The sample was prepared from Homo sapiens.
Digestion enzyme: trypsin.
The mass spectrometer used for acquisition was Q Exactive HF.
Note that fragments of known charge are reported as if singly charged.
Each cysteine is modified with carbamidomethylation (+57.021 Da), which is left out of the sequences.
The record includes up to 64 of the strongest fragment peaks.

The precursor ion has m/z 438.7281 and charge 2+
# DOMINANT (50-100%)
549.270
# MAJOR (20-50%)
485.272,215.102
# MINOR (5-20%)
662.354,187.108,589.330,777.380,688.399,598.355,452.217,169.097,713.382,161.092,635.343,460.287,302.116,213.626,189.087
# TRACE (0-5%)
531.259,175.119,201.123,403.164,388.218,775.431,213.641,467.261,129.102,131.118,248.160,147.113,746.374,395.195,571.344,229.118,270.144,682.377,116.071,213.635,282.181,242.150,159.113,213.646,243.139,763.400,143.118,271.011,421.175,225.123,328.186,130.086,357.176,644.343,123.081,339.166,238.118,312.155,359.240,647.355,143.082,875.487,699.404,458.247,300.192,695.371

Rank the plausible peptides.
VDLPGM[+15.9949]TK (secure, 99%)

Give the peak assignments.
147.113 is y1, 248.160 is y2, 395.195 is y3, 452.217 is y4, 549.270 is y5, 662.354 is y6, 777.380 is y7, 215.102 is b2, 328.186 is b3, 129.102 is y1-H2O, 130.086 is y1-NH3, 388.218 is y4-CH4SO, 485.272 is y5-CH4SO, 531.259 is y5-H2O, 598.355 is y6-CH4SO, 644.343 is y6-H2O, 713.382 is y7-CH4SO, 187.108 is a2, 300.192 is a3, 201.123 is internal DL-CO, 229.118 is internal DL, 302.116 is internal PGM[+15.9949], 403.164 is internal PGM[+15.9949]T